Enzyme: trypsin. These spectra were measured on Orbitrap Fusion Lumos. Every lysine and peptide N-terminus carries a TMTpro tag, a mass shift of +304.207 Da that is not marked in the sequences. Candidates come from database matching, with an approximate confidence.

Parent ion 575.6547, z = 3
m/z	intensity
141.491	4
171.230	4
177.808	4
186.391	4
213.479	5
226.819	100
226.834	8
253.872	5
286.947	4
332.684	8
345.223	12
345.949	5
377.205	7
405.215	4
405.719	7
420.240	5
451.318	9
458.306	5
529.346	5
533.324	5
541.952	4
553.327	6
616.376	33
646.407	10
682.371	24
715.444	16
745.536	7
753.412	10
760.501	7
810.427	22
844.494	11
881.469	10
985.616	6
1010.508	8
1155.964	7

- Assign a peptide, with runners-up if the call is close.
  FTQ[+0.9840]AGAEVSALLGR (0.99)

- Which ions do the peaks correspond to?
  345.223 -> y3+, 458.306 -> y4+, 529.346 -> y5+, 616.376 -> y6+, 715.444 -> y7+, 844.494 -> y8+, 553.327 -> b2+, 682.371 -> b3+, 753.412 -> b4+, 810.427 -> b5+, 881.469 -> b6+, 1010.508 -> b7+

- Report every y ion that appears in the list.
  y3, y4, y5, y6, y7 and y8.